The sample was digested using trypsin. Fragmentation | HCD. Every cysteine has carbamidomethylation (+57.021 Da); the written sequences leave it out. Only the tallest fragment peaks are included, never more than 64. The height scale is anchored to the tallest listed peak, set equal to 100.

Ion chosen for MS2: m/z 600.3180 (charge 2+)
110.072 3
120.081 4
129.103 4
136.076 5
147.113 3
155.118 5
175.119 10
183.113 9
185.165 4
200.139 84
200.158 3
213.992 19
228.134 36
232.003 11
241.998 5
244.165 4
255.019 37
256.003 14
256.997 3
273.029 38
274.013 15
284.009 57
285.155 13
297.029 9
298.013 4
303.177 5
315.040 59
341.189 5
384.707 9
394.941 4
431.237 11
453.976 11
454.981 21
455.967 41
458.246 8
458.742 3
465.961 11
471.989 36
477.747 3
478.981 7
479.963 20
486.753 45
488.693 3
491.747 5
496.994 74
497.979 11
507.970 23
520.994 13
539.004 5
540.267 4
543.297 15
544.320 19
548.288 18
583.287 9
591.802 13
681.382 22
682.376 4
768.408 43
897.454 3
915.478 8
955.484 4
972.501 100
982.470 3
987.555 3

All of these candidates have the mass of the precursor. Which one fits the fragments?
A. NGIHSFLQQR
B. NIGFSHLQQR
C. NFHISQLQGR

The answer is B. Count of matched b and y ions: 9 for A, 16 for B and 2 for C.

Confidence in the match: 0.99
Labelled peaks:
- y1, 175.119
- y2, 303.177
- y3, 431.237
- y4, 544.320
- y5, 681.382
- y5(2+), 341.189
- y6, 768.408
- y6(2+), 384.707
- y7, 915.478
- y7(2+), 458.246
- y8, 972.501
- y8(2+), 486.753
- y9(2+), 543.297
- b2, 228.134
- b3, 285.155
- b8, 897.454
- y8-17, 955.484
- y8-18(2+), 477.747
- a2, 200.139
- precursor-17(2+), 591.802
- imm H, 110.072
- imm F, 120.081